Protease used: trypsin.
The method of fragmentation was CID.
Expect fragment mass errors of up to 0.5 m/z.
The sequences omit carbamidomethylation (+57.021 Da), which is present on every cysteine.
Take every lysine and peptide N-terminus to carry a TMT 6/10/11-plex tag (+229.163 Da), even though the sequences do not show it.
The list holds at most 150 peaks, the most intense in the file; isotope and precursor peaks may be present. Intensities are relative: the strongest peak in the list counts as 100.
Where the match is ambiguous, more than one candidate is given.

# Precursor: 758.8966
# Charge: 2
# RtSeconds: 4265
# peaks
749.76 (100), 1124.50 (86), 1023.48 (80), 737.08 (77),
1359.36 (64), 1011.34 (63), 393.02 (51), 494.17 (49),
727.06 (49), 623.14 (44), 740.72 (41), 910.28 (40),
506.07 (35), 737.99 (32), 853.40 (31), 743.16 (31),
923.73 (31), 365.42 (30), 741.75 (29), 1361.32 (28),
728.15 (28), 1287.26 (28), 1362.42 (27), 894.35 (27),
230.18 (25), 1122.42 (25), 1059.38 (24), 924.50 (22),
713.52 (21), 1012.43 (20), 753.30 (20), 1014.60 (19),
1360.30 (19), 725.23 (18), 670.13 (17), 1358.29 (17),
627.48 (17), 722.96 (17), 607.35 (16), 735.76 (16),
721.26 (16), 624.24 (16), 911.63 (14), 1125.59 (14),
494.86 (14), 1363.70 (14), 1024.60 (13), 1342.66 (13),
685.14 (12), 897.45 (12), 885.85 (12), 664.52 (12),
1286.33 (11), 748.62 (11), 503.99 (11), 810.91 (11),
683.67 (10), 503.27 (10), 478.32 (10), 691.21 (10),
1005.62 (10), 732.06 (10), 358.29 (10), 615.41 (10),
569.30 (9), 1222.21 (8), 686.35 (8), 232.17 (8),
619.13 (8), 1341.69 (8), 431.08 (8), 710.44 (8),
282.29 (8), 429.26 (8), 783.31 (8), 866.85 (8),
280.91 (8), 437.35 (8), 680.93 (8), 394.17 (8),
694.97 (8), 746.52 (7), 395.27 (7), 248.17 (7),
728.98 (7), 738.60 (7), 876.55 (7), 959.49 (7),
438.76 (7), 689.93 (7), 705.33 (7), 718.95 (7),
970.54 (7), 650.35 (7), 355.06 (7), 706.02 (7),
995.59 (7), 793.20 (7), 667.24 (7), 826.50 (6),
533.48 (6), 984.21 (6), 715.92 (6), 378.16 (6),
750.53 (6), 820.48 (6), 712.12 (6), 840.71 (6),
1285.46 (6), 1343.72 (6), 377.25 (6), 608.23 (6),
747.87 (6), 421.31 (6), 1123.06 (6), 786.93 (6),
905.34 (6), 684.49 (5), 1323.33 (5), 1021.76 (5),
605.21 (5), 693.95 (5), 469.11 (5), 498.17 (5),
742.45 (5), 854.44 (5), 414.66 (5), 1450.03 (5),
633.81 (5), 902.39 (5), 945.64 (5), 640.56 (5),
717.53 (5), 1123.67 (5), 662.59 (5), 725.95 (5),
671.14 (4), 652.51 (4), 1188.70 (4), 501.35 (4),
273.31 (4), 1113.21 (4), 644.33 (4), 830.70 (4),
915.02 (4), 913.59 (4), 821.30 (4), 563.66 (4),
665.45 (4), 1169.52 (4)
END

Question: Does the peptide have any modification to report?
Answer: Modifications to report: none.

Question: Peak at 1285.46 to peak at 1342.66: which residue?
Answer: For a gap of 57.20, the match is glycine (G), with residue mass 57.02.

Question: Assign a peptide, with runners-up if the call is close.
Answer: YLTGTEEVYGR
Match confidence: 99%

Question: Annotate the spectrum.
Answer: 232.17 y2, 393.02 b1, 394.17 b1 iso1, 478.32 a2, 494.17 y4, 506.07 b2 or y9^2+, 605.21 y5-H2O, 607.35 b3, 608.23 b3 iso1, 623.14 y5, 624.24 y5 iso1, 749.76 parent-H2O^2+, 853.40 y7, 854.44 y7 iso1, 894.35 b6, 910.28 y8, 1011.34 y9, 1012.43 y9 iso1, 1023.48 b7, 1024.60 b7 iso1, 1122.42 b8, 1124.50 y10, 1125.59 y10 iso1, 1285.46 b9, 1342.66 b10, 1343.72 b10 iso1